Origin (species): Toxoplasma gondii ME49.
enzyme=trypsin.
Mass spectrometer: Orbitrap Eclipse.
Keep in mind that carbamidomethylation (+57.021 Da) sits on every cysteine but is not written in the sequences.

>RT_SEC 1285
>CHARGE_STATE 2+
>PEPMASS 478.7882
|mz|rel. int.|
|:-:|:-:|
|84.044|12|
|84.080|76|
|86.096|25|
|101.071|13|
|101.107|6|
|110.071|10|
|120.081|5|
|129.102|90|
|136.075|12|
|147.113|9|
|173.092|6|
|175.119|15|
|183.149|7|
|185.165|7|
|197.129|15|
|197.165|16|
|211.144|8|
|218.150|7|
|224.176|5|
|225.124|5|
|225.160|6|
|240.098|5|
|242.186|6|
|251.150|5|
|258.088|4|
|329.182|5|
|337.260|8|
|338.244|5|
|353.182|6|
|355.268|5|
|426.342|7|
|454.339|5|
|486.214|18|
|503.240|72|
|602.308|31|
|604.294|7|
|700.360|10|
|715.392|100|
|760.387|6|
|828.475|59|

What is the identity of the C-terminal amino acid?
The residue is arginine (R).

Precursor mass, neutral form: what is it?
Neutral mass = 2 × (m/z − 1.00728) = 955.562 Da.

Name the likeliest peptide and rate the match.
#1 KLLVPCAR: 99%

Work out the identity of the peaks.
- 84.080: immonium K-NH3
- 86.096: immonium L/I
- 101.107: a1
- 175.119: y1
- 197.129: internal-VP
- 224.176: b2-H2O
- 225.160: b2-NH3
- 242.186: b2
- 337.260: b3-H2O
- 338.244: b3-NH3
- 355.268: b3
- 426.342: a4
- 454.339: b4
- 486.214: y4-NH3
- 503.240: y4
- 602.308: y5
- 715.392: y6
- 828.475: y7

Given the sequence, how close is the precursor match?
Computed m/z 478.7891, giving -1.9 ppm error.

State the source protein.
PP2C, putative (TGME49_281580, S8GP58), residues 316 to 323.